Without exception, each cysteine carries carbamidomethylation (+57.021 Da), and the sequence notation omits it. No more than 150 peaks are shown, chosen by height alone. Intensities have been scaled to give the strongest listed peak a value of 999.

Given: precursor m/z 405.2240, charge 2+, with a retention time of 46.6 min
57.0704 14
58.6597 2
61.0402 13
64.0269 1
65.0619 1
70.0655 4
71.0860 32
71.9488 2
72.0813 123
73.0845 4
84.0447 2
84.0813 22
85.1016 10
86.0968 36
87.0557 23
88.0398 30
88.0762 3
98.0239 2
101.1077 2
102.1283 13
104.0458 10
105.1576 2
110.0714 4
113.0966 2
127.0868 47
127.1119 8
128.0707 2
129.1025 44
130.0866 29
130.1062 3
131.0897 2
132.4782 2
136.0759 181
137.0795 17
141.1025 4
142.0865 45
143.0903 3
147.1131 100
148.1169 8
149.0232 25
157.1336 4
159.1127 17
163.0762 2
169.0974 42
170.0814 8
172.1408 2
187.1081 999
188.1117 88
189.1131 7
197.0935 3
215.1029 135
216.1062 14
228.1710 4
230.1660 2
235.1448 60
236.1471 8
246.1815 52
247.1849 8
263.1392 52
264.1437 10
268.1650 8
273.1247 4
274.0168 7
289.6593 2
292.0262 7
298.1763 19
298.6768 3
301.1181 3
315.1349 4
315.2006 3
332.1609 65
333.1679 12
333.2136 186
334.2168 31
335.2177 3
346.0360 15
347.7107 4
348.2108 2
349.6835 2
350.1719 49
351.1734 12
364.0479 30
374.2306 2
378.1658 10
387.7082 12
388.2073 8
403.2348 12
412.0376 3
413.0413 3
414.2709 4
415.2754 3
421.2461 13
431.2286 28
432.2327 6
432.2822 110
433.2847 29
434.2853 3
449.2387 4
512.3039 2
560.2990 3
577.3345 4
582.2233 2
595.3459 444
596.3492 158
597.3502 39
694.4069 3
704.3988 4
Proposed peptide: DVYVSVK - 0.99
PTMs: none
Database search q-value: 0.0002
From protein: Hemelipoglycoprotein, putative (IscW_ISCW021709, B7Q406)
Position in protein: 691-697
Taxon: Ixodes scapularis
Order taken from the database: none
Ion assignments: 187.11 (a2), 595.35 (y5), 333.21 (y3), 136.08 (immonium Y), 596.35 (y5 M+1), 215.10 (b2), 72.08 (immonium V), 432.28 (y4), 147.11 (y1), 188.11 (a2 M+1), 235.14 (int(VY-CO)), 263.14 (int(VY)), 246.18 (y2), 350.17 (a3), 129.10 (y1-H2O), 597.35 (y5 M+2), 334.22 (y3 M+1), 88.04 (a1), 130.09 (y1-NH3), 433.28 (y4 M+1), 84.08 (immonium K-NH3), 298.18 (y5²⁺), 137.08 (immonium Y M+1), 216.11 (b2 M+1), 351.17 (a3 M+1), 264.14 (int(VY) M+1), 378.17 (b3), 247.18 (y2 M+1), 148.12 (y1 M+1), 236.15 (int(VY-CO) M+1), 189.11 (a2 M+2), 73.08 (immonium V M+1), 347.71 (y6²⁺), 449.24 (int(VYVS)), 414.27 (y4-H2O), 577.33 (y5-H2O), 228.17 (y2-H2O), 335.22 (y3 M+2), 315.20 (y3-H2O), 434.29 (y4 M+2), 130.11 (y1-H2O M+1), 298.68 (y5²⁺ M+1), 197.09 (b2-H2O), 348.21 (y6²⁺ M+1), 131.09 (y1-NH3 M+1), 101.11 (immonium K)

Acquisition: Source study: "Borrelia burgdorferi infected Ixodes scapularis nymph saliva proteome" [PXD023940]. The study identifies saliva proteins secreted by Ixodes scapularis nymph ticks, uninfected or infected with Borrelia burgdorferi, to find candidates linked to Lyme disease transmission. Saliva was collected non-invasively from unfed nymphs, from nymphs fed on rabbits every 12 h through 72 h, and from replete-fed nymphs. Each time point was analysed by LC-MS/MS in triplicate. Saliva collected into 2% pilocarpine-PBS; about 2 µg protein digested in-solution with trypsin in 2 M urea, reduced with TCEP, alkylated with iodoacetamide; nanoflow LC-MS/MS on a Q Exactive; spectral counting (NSAF). Conditions of this sample: organism: Ixodes scapularis; material: saliva. Proteins were subjected to digestion with trypsin. The peptides were measured on Q Exactive.